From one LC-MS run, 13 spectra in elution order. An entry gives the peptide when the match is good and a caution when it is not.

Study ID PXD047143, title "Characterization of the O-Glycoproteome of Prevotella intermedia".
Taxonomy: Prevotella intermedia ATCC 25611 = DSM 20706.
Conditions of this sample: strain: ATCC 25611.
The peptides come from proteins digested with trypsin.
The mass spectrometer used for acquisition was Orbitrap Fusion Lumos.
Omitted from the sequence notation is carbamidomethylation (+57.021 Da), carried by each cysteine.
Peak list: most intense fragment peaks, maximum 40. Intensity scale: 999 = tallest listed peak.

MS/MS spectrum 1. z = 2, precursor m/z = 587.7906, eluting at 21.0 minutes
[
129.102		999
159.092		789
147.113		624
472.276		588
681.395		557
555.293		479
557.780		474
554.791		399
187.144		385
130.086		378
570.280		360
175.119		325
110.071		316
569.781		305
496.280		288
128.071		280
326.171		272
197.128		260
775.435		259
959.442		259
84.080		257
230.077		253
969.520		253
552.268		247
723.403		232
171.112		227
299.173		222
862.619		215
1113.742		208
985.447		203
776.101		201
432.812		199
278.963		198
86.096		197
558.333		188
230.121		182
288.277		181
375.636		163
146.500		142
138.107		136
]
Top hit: no confident match
Measured neutral mass: 1173.567 Da

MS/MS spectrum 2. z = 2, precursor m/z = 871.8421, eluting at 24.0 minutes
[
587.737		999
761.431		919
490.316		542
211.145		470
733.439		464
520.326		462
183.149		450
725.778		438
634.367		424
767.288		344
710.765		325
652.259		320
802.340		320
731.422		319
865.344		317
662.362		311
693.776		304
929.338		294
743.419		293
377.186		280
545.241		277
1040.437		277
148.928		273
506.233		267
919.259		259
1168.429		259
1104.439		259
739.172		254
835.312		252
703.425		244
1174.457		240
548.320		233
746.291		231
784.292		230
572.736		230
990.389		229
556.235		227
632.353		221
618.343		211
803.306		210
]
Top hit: not identified
Measured neutral mass: 1741.670 Da

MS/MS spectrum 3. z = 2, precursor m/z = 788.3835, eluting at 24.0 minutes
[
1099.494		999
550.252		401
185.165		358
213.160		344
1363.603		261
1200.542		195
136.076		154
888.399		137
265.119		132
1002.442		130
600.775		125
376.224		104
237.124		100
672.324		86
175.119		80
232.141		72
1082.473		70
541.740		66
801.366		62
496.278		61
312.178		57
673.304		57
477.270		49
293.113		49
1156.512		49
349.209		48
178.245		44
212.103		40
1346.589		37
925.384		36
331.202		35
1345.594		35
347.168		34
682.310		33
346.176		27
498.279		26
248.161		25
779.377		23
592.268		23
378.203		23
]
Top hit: no confident match
Measured neutral mass: 1574.752 Da

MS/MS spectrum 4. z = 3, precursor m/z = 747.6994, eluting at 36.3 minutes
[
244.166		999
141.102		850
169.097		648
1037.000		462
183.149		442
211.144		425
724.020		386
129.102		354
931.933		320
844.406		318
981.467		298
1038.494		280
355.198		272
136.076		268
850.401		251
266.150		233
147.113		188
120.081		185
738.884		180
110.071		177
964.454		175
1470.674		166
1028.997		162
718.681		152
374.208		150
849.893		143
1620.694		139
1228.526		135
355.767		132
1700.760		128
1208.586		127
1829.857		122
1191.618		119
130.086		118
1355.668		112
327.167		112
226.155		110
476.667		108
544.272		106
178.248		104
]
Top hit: no reliable match
Measured neutral mass: 2240.076 Da

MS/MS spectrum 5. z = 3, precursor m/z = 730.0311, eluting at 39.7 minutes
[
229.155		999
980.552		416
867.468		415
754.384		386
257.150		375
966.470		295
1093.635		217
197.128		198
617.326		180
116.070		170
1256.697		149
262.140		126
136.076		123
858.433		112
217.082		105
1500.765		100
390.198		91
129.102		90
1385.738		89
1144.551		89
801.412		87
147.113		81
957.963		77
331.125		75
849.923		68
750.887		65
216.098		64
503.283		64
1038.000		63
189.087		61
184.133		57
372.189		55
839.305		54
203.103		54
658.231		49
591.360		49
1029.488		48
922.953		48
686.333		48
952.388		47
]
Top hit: no reliable match
Measured neutral mass: 2187.071 Da

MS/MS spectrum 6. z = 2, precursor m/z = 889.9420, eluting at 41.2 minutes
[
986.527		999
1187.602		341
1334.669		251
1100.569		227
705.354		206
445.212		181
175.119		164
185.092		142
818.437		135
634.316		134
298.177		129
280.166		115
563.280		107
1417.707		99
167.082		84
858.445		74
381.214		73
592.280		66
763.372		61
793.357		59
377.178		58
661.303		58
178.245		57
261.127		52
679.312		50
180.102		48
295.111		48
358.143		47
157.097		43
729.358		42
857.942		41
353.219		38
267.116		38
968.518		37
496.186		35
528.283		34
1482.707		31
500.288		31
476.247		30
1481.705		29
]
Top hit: unassigned
Measured neutral mass: 1777.869 Da

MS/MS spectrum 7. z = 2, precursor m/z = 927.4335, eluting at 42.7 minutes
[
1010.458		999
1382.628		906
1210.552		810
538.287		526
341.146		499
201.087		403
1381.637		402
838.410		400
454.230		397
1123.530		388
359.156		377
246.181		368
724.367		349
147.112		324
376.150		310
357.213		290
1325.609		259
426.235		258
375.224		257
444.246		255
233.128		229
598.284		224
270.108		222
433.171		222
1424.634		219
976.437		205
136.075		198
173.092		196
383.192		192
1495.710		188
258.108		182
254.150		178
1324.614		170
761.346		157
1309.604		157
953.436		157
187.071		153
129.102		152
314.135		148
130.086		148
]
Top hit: no peptide assigned
Measured neutral mass: 1852.852 Da
Part of the spectrum fits: IGPYDVSFTNYGSYSGK (2+), giving y1+ 147.112, y4+ 454.230, y6+ 598.284, y7+ 761.346, y9+ 976.437, y12+ 1309.604, y13+ 1424.634

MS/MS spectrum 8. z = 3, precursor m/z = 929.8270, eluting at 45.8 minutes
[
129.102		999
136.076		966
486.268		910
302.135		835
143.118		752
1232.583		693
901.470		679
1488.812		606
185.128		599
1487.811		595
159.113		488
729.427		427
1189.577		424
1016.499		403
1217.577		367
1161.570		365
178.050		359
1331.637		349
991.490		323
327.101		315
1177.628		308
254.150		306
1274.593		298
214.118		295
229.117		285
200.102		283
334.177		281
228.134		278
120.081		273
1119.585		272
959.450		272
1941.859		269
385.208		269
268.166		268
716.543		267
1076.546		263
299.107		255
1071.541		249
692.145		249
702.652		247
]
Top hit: unidentified
Measured neutral mass: 2786.459 Da

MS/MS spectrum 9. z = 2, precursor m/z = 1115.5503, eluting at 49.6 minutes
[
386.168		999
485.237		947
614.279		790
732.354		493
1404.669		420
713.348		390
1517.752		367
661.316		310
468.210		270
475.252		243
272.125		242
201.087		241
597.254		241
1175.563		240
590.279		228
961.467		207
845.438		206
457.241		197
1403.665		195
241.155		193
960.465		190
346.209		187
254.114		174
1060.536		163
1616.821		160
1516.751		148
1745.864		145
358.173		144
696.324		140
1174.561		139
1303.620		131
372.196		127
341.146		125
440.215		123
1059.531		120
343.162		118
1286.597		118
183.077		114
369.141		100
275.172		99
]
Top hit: none found
Measured neutral mass: 2229.086 Da

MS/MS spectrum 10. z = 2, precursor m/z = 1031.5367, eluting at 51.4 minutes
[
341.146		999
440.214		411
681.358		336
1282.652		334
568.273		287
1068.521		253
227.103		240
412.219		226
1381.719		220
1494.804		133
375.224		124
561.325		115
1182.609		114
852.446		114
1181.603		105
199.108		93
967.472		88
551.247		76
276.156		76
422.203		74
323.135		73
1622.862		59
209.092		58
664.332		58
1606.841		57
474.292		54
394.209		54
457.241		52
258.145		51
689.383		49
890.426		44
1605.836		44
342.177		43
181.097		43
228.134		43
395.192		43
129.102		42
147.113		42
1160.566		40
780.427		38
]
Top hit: none found
Measured neutral mass: 2061.059 Da

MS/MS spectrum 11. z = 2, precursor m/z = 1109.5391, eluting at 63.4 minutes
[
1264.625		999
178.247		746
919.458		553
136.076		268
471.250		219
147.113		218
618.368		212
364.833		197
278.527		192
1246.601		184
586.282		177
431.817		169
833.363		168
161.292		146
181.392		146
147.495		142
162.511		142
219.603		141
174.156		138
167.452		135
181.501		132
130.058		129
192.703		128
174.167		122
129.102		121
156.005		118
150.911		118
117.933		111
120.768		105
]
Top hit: unassigned
Measured neutral mass: 2217.064 Da

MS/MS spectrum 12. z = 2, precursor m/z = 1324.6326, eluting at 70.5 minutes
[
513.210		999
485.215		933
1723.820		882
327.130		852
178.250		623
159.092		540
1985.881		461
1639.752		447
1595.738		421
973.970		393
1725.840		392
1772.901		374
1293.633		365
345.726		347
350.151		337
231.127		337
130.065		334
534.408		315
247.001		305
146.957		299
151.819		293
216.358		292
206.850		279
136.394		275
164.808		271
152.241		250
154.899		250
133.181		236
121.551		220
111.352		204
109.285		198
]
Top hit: no confident match
Measured neutral mass: 2647.251 Da

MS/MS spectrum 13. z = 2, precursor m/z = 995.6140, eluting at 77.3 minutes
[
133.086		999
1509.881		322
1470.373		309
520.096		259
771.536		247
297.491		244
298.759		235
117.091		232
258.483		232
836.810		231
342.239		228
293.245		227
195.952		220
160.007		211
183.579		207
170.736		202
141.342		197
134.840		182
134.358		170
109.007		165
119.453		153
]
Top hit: none found
Measured neutral mass: 1989.213 Da